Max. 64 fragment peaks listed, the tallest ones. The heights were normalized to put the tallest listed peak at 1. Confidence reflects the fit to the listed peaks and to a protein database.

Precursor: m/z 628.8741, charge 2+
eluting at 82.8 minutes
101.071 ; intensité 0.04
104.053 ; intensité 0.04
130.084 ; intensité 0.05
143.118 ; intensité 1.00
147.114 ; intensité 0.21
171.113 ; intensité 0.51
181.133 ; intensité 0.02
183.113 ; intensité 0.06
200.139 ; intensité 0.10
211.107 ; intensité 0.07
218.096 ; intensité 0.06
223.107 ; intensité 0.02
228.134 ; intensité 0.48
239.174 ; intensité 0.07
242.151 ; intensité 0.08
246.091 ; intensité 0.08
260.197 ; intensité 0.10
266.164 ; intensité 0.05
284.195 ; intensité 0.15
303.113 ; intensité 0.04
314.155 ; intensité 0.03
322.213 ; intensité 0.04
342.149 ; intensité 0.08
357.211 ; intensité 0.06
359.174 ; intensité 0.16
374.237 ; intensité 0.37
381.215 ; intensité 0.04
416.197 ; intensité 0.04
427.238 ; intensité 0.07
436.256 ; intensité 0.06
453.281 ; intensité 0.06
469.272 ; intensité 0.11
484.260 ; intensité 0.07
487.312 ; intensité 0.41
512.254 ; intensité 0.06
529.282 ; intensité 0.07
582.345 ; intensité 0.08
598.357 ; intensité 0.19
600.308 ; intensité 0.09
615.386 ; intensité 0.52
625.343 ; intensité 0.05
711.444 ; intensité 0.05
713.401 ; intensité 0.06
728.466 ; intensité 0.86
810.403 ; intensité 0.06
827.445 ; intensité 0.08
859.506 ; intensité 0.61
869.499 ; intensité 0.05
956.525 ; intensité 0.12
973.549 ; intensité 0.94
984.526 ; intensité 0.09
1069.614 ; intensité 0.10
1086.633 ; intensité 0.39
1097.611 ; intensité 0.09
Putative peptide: GILNMLQINIK 99%
Chemical formula: C56H101N15O15S; Calculated mass: 1255.7322 Da; Precursor error: +1.1 ppm; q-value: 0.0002; Neutral mass: 1255.734 Da; Order not shown by the fragments: G1-I2, Q7-I8
Ion assignments:
101.071 ; intensité 0.04 imm(Q)
104.053 ; intensité 0.04 imm(M)
130.084 ; intensité 0.05 y1-NH3
143.118 ; intensité 1.00 a2
147.114 ; intensité 0.21 y1
171.113 ; intensité 0.51 b2
181.133 ; intensité 0.02 unassigned
183.113 ; intensité 0.06 unassigned
200.139 ; intensité 0.10 int(LN-CO)
211.107 ; intensité 0.07 unassigned
218.096 ; intensité 0.06 int(NM-CO)
223.107 ; intensité 0.02 unassigned
228.134 ; intensité 0.48 int(LN)
239.174 ; intensité 0.07 unassigned
242.151 ; intensité 0.08 int(LQ)
246.091 ; intensité 0.08 int(NM)
260.197 ; intensité 0.10 y2
266.164 ; intensité 0.05 unassigned
284.195 ; intensité 0.15 b3
303.113 ; intensité 0.04 unassigned
314.155 ; intensité 0.03 unassigned
322.213 ; intensité 0.04 unassigned
342.149 ; intensité 0.08 unassigned
357.211 ; intensité 0.06 y3-NH3
359.174 ; intensité 0.16 int(LNM)
374.237 ; intensité 0.37 y3
381.215 ; intensité 0.04 b4-NH3
416.197 ; intensité 0.04 unassigned
427.238 ; intensité 0.07 unassigned
436.256 ; intensité 0.06 unassigned
453.281 ; intensité 0.06 unassigned
469.272 ; intensité 0.11 unassigned
484.260 ; intensité 0.07 unassigned
487.312 ; intensité 0.41 unassigned
512.254 ; intensité 0.06 b5-NH3
529.282 ; intensité 0.07 b5
582.345 ; intensité 0.08 unassigned
598.357 ; intensité 0.19 y5-NH3
600.308 ; intensité 0.09 unassigned
615.386 ; intensité 0.52 y5
625.343 ; intensité 0.05 b6-NH3
711.444 ; intensité 0.05 y6-NH3
713.401 ; intensité 0.06 unassigned
728.466 ; intensité 0.86 y6
810.403 ; intensité 0.06 unassigned
827.445 ; intensité 0.08 unassigned
859.506 ; intensité 0.61 y7
869.499 ; intensité 0.05 unassigned
956.525 ; intensité 0.12 y8-NH3
973.549 ; intensité 0.94 y8
984.526 ; intensité 0.09 unassigned
1069.614 ; intensité 0.10 y9-NH3
1086.633 ; intensité 0.39 y9
1097.611 ; intensité 0.09 unassigned

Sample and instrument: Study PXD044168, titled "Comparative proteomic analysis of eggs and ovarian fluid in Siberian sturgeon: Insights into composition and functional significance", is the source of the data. Taxon: Acipenser baerii. Egg proteins extracted in urea/CHAPS lysis buffer; FASP digestion with TCEP/MMTS and trypsin; Evosep One 88 min gradient on C18 AQ column; Orbitrap Exploris 480 data-dependent acquisition, top 40, HCD NCE 30%. The digest was prepared with trypsin. These spectra were measured on Orbitrap Exploris 480.